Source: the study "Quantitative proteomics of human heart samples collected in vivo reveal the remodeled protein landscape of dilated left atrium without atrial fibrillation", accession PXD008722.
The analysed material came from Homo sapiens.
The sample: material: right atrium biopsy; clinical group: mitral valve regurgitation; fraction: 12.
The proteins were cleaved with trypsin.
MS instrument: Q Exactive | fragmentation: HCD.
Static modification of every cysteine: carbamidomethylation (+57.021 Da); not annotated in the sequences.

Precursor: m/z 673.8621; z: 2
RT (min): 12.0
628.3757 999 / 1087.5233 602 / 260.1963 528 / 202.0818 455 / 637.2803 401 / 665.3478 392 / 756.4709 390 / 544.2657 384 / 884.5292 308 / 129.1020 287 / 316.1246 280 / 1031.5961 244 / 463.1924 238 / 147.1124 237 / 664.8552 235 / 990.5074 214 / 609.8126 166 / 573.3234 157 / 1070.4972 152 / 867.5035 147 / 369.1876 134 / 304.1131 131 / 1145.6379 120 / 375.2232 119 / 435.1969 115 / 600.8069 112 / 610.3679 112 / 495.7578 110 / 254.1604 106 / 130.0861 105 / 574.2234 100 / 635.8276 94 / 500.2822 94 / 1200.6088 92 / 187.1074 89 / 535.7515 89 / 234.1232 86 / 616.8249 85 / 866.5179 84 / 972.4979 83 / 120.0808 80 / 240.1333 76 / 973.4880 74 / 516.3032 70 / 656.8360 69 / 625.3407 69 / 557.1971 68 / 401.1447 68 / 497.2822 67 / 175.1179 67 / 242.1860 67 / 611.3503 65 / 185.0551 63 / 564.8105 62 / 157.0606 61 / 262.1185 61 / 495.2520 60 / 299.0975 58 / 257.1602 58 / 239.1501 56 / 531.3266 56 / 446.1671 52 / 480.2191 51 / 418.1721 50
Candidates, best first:
1. SNNFQKPRN(+0.98)IK [99%]
Mods: deamidation on N9
Error: -0.4 ppm
Intensity explained: 77%
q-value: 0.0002
Protein: Myosin-6 (MYH6, P13533)
Protein positions: 561-571
Protein's organism: Homo sapiens
Precursor neutral mass: 1345.710 Da
Order not fixed by the main ion series: S1-N2
Explained peaks: 147.1124 is y1 | 260.1963 is y2 | 375.2232 is y3 | 531.3266 is y4 | 628.3757 is y5 | 756.4709 is y6 | 884.5292 is y7 | 1031.5961 is y8 | 516.3032 is y8++ | 1145.6379 is y9 | 573.3234 is y9++ | 202.0818 is b2 | 316.1246 is b3 | 463.1924 is b4 | 972.4979 is b8 | 1087.5233 is b9 | 544.2657 is b9++ | 1200.6088 is b10 | 600.8069 is b10++ | 129.1020 is y1-H2O | 130.0861 is y1-NH3 | 242.1860 is y2-H2O | 611.3503 is y5-NH3 | 867.5035 is y7-NH3 | 564.8105 is y9-NH3++ | 185.0551 is b2-NH3 | 299.0975 is b3-NH3 | 446.1671 is b4-NH3 | 574.2234 is b5-NH3 | 1070.4972 is b9-NH3 | 535.7515 is b9-NH3++ | 435.1969 is a4 | 664.8552 is precursor-H2O++ | 665.3478 is precursor-NH3++ | 234.1232 is internal NF-CO | 254.1604 is internal PR | 257.1602 is internal QK | 262.1185 is internal NF | 369.1876 is internal PRN(+0.98) | 497.2822 is internal KPRN(+0.98) | 120.0808 is F immonium